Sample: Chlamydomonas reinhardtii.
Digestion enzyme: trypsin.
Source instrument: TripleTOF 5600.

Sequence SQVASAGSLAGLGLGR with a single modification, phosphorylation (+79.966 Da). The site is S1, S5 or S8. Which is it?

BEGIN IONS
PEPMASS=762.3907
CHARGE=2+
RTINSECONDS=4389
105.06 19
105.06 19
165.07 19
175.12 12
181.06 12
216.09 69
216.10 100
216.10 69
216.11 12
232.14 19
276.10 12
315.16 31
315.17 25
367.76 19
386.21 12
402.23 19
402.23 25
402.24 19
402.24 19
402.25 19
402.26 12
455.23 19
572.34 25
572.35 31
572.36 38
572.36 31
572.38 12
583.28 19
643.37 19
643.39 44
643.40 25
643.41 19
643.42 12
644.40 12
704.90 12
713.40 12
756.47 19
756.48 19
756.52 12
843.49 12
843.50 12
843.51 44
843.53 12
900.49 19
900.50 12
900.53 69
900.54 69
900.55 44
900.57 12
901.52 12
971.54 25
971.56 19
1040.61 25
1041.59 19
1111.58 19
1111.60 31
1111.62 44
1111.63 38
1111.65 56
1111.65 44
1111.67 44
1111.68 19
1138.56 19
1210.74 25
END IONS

Evidence: y9 at 843.50, y10 at 900.53 and y11 at 971.56. Fits S5. Does not fit S8. The fragment evidence, b2 at 216.10, b3 at 315.16 and y12 at 1138.56, agrees with S5 but not with S1. The location is S5: SQVAS[+79.9663]AGSLAGLGLGR.

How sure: secure, 99%
Peaks accounted for: 175.12: y1 | 216.10: internal AGS | 216.10: b2 | 232.14: y2 | 315.16: b3 | 386.21: b4 | 402.24: y4 | 455.23: b5-H3PO4 | 572.36: y6 | 583.28: b7-H3PO4 | 643.39: y7 | 713.40: precursor-H3PO4²⁺ | 756.47: y8 | 843.50: y9 | 900.53: y10 | 971.56: y11 | 1111.62: y13-H3PO4 | 1138.56: y12